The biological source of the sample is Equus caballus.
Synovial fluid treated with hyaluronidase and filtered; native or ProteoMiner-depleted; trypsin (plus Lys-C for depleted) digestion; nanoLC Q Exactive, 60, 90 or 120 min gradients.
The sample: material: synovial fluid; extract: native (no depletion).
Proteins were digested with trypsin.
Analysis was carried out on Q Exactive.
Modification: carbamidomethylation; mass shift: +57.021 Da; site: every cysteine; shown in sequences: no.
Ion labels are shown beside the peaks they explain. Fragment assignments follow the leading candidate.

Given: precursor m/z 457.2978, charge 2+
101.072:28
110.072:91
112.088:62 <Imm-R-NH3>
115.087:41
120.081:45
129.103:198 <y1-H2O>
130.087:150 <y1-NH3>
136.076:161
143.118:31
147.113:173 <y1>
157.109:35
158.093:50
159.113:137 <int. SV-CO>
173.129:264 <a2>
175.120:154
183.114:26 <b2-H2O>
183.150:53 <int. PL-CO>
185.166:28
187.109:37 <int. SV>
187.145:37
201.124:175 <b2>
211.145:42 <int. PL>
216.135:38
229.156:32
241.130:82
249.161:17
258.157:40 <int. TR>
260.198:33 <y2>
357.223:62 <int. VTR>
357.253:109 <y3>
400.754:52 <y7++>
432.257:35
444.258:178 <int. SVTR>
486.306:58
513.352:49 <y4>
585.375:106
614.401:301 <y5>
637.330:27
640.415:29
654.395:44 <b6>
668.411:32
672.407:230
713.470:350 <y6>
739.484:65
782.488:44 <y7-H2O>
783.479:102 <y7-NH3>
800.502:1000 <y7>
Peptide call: ISVTRPLK (prob. 99%)
Modified residues: none; Mass error: +5.9 ppm; Explained intensity: 72%; Bonds covered: 7 of 7; From protein: Complement factor B (CFB, A0A3Q2IDD2); Protein positions: 499-506; Taxon: Equus caballus; Observed mass: 912.581 Da; Order not shown by the fragments: none